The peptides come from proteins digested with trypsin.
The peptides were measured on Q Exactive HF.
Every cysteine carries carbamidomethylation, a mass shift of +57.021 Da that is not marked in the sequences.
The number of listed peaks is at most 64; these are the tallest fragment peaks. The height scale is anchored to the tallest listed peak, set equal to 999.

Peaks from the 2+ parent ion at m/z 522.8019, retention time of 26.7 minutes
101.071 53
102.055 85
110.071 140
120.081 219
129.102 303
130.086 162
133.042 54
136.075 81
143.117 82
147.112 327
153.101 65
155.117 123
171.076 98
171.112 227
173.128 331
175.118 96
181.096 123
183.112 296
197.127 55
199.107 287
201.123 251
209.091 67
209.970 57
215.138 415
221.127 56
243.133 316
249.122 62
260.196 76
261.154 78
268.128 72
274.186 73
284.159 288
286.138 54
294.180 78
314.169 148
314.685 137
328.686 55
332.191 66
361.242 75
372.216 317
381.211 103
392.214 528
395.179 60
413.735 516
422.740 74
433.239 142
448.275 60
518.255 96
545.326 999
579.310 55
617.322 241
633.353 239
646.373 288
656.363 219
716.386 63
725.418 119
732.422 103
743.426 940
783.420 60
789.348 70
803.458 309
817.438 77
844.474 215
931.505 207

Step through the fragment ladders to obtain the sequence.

The neutral mass of the precursor (m/z 522.8019, 2+) is 1043.589 Da.

The y ladder begins at 19.018 (water plus a proton) and is read from the C-terminus:
y1 147.112: +128.094 = K
y2 260.196: +113.084 = L/I
y3 361.242: +101.046 = T
y4 448.275: +87.033 = S
y5 545.326: +97.051 = P
y6 646.373: +101.047 = T
y7 743.426: +97.053 = P
y8 844.474: +101.048 = T
y9 931.505: +87.031 = S
The gap from the last y ion to the whole peptide (MH+) is 113.09, which corresponds to L/I

The spectrum is assigned to LSTPTPSTLK, calculated mass 1043.586 Da. The steps do not tell L from I, so the letters chosen there are not shown by the ladders.

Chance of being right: 0.99
Ions assigned:
147.11  y1 +K
260.20  y2 +L
361.24  y3 +T
448.28  y4 +S
545.33  y5 +P
646.37  y6 +T
743.43  y7 +P
372.22  y7++
844.47  y8 +T
422.74  y8++
931.51  y9 +S
201.12  b2 +LS
129.10  y1-H2O
130.09  y1-NH3
314.69  y6-H2O++
725.42  y7-H2O
413.74  y8-H2O++
183.11  b2-H2O
284.16  b3-H2O
381.21  b4-H2O
579.31  b6-H2O
173.13  a2
171.11  internal TP-CO
181.10  internal TP-H2O
197.13  internal TL-H2O
199.11  internal TP
215.14  internal TL
268.13  internal STP-H2O
286.14  internal STP